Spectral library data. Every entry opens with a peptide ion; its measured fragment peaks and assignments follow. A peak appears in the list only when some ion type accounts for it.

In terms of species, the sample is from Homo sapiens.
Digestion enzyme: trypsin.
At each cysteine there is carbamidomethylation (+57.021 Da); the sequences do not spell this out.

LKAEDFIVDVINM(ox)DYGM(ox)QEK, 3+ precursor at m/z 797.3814
187.107	11	internal-VD-CO
215.102	18	internal-VD
228.133	11	internal-IN
242.186	9	b2
262.086	9	internal-NM(ox)
316.113	11	internal-AED
386.202	12	y3-H2O
387.186	9	y3-NH3
404.212	9	y3
463.179	10	internal-AEDF
516.273	11	b9²⁺
544.271	17	y5-CH4SO
551.250	9	y4
557.291	13	b5
574.224	14	y9²⁺
608.268	53	y5
704.359	33	b6
707.336	24	y6-CH4SO
771.329	45	y6
817.442	56	b7
822.357	17	y7-CH4SO
886.359	40	y7
916.511	23	b8
969.396	23	y8-CH4SO
1031.537	100	b9
1033.394	15	y8
1083.438	56	y9-CH4SO
1130.611	53	b10
1147.435	45	y9
1260.522	14	y10
Chance of being right: 99%

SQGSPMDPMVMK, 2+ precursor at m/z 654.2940
129.102	24	y1-H2O
130.086	7	y1-NH3
147.112	10	y1
199.071	12	b2-NH3
216.097	81	b2
229.101	13	internal-PM
256.090	6	b3-NH3
273.118	24	b3
278.152	19	y2
328.167	18	internal-PMV
342.139	12	b4-H2O
343.122	6	b4-NH3
344.124	25	internal-PMD
360.149	7	b4
377.219	11	y3
459.207	11	internal-PMVM
474.722	10	y8²⁺
572.222	6	internal-PMDPM
605.312	100	y5
671.286	10	internal-PMDPMV
720.337	11	y6
948.428	69	y8
1092.485	30	y10
Chance of being right: 99%